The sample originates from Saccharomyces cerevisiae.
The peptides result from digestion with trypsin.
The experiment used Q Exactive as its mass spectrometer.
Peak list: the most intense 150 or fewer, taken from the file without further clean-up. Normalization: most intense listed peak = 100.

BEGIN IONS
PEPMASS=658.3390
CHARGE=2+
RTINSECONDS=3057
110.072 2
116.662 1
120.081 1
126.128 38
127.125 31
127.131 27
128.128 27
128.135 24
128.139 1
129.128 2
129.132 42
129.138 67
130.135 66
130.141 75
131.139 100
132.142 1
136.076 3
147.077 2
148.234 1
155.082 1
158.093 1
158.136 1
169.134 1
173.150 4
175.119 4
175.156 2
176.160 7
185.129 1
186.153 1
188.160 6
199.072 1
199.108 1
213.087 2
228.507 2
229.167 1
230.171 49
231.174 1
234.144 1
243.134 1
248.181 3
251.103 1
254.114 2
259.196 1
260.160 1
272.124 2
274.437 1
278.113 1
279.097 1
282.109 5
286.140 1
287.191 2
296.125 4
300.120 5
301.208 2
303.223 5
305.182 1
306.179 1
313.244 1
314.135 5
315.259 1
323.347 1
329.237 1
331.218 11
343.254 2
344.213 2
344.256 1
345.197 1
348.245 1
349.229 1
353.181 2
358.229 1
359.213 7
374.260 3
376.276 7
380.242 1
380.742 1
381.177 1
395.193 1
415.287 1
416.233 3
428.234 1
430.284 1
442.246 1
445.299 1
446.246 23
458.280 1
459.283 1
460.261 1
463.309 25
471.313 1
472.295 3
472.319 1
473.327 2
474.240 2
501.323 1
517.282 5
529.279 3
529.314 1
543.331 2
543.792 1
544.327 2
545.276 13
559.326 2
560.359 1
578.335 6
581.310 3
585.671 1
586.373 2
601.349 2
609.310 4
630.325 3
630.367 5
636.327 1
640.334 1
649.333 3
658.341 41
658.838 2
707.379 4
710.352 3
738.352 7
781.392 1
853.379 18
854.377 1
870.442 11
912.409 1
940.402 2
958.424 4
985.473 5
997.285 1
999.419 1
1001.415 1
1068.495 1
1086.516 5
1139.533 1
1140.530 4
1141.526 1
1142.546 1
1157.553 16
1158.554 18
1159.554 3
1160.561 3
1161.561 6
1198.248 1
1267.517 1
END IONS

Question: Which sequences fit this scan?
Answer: [TMT6plex]-TDYEDSK[TMT6plex]
Probability: 0.99

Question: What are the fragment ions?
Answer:
* 376.28 = y1
* 463.31 = y2
* 578.34 = y3
* 707.38 = y4
* 870.44 = y5
* 985.47 = y6
* 331.22 = b1
* 446.25 = b2
* 609.31 = b3
* 738.35 = b4
* 853.38 = b5
* 445.30 = y2-H2O
* 428.23 = b2-H2O
* 303.22 = a1
* 581.31 = a3
* 710.35 = a4
* 649.33 = precursor-H2O++
* 658.34 = precursor++
* 136.08 = Y immonium
* 230.17 = tag ion
* 126.13 = reporter
* 127.13 = reporter
* 127.13 = reporter
* 128.13 = reporter
* 128.14 = reporter
* 128.14 = reporter
* 129.13 = reporter
* 129.13 = reporter
* 129.14 = reporter
* 130.14 = reporter
* 130.14 = reporter
* 131.14 = reporter
* 132.14 = reporter M+1
* 231.17 = tag ion M+1
* 658.84 = precursor++ M+1
* 854.38 = b5 M+1

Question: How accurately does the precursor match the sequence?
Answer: The calculated m/z is 658.3427, so the error is -5.7 ppm.

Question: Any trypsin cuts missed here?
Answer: No site was missed.